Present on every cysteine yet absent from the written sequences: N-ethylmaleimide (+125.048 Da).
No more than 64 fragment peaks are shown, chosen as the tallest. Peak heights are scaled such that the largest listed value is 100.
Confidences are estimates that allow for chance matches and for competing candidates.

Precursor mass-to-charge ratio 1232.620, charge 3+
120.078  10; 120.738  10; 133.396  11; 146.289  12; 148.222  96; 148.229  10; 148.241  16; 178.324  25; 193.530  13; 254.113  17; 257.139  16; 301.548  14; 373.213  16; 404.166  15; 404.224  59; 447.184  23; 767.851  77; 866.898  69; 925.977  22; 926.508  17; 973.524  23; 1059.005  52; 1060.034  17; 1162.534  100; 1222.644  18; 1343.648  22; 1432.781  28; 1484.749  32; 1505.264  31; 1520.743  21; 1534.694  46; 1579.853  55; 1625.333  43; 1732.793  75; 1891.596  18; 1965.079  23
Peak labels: 1162.534 (y12) | 767.851 (y16²⁺) | 1732.793 (y18) | 866.898 (y18²⁺) | 404.224 (y4) | 1579.853 (b15) | 1059.005 (y22²⁺) | 1534.694 (y16) | 1625.333 (y32²⁺) | 1484.749 (y29²⁺) | 1432.781 (b14) | 973.524 (b19-H2O²⁺) | 447.184 (b5) | 925.977 (b18²⁺) | 1222.644 (b12) | 120.078 (imm(F))
Peptide matches: {"SSSNAPLAPLRQPLFPSSLPTPSSTPSSTSPSN(+0.98)GATR": "85%"}
Modifications: deamidation on N33
Chemical formula: C158H255N45O57
Calculated mass: 3694.8438 Da
Backbone bonds with an ion: 10 of 36
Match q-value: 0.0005
Protein's organism: Rhodotorula toruloides

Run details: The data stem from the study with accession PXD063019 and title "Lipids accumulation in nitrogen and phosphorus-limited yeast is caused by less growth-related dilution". The study's record names Yarrowia lipolytica and Rhodotorula toruloides. Sample details: strain: IFO0880; material: cells; method: label-free data-dependent acquisition, Orbitrap Fusion Lumos. The protease here was trypsin. How were the ions fragmented? By HCD.